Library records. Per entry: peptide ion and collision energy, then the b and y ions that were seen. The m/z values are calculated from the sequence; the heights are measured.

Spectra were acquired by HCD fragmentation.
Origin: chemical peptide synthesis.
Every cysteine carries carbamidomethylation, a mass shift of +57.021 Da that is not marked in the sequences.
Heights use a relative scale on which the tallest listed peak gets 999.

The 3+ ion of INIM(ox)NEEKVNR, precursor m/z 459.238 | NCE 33
1035.4888 (rel. 310) = y8
888.4534 (rel. 779) = y7
774.4105 (rel. 270) = y6
645.3679 (rel. 440) = y5
631.8115 (rel. 659) = y10++
574.7900 (rel. 689) = y9++
518.2480 (rel. 999) = y8++
516.3253 (rel. 410) = y4
444.7303 (rel. 300) = y7++
388.2303 (rel. 549) = y3
387.7089 (rel. 40) = y6++
341.2183 (rel. 30) = b3
323.1876 (rel. 30) = y5++
289.1619 (rel. 410) = y2
258.6663 (rel. 20) = y4++
228.1343 (rel. 619) = b2
175.1190 (rel. 230) = y1

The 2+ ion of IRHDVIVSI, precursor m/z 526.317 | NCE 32
938.5418 (rel. 20) = y8
920.5312 (rel. 80) = b8
833.4992 (rel. 450) = b7
734.4308 (rel. 999) = b6
621.3467 (rel. 959) = b5
522.2783 (rel. 350) = b4
460.7693 (rel. 60) = b8++
417.2532 (rel. 80) = b7++
407.2514 (rel. 20) = b3
367.7190 (rel. 280) = b6++
318.2024 (rel. 40) = y3
311.1770 (rel. 450) = b5++
270.1924 (rel. 20) = b2
261.6428 (rel. 140) = b4++
219.1339 (rel. 669) = y2
132.1019 (rel. 250) = y1
110.0706 (rel. 30) = H immonium

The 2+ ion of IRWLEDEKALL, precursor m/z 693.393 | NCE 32
1141.6000 (rel. 133) = b9
1070.5629 (rel. 280) = b8
942.4680 (rel. 546) = b7
813.4254 (rel. 493) = b6
698.3984 (rel. 173) = b5
636.8510 (rel. 67) = y10++
627.8457 (rel. 413) = b10++
573.3607 (rel. 40) = y5
571.3036 (rel. 999) = b9++
569.3558 (rel. 120) = b4
535.7851 (rel. 107) = b8++
456.2718 (rel. 27) = b3
444.3181 (rel. 27) = y4
270.1924 (rel. 67) = b2
245.1860 (rel. 120) = y2
132.1019 (rel. 27) = y1

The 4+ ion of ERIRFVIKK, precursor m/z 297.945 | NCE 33
702.4045 (rel. 20) = b5
401.2401 (rel. 60) = b6++
399.2350 (rel. 20) = b3
388.2918 (rel. 20) = y3
351.7059 (rel. 220) = b5++
286.1510 (rel. 40) = b2
278.1717 (rel. 999) = b4++
275.2078 (rel. 130) = y2
147.1128 (rel. 160) = y1